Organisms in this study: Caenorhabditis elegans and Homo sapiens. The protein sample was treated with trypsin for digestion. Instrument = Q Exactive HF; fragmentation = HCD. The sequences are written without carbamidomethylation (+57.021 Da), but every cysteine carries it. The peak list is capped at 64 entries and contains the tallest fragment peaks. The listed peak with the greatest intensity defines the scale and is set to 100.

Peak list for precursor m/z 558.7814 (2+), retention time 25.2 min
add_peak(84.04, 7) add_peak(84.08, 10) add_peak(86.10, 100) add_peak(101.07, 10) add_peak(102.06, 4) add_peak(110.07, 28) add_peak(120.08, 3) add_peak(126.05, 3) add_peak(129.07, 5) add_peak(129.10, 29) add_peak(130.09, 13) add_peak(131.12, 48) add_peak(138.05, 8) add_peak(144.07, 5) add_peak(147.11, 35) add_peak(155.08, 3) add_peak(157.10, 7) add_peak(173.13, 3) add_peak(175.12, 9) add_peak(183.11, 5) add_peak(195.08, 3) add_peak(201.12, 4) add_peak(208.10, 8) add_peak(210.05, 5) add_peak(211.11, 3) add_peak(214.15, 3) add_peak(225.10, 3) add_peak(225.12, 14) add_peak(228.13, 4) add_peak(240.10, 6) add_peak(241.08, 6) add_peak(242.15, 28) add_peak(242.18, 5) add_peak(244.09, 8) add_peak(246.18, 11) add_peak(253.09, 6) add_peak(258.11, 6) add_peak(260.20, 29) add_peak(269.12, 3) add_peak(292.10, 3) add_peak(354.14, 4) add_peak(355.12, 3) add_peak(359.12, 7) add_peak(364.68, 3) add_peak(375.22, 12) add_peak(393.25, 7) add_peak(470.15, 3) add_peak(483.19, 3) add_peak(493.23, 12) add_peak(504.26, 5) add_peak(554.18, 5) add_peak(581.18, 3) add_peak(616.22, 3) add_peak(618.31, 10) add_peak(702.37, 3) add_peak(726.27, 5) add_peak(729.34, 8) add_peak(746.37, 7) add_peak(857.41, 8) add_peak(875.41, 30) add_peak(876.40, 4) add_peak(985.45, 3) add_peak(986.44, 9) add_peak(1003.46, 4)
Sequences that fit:
* LQEQNEDLK - 99%
PTMs: none | Chemical formula: C46H77N13O19 | Mass error: +2.1 ppm | Explained intensity: 63% | From protein: Alpha-(1,6)-fucosyltransferase (fut-8, G5EFE7) | Residues: 47-55 | Observed mass: 1115.548 Da | Order not fixed by the main ion series: none
Assignments:
147.11  y1
260.20  y2
375.22  y3
504.26  y4
618.31  y5
746.37  y6
875.41  y7
1003.46  y8
242.15  b2
129.10  y1-H2O
130.09  y1-NH3
729.34  y6-NH3
364.68  y6-H2O²⁺
985.45  y8-H2O
986.44  y8-NH3
493.23  y8-H2O²⁺
225.12  b2-NH3
214.15  a2
240.10  int. QE-H2O
244.09  int. NE
258.11  int. QE
359.12  int. NED
84.04  imm. E-H2O
84.08  imm. K-NH3
86.10  imm. L/I
101.07  imm. Q
102.06  imm. E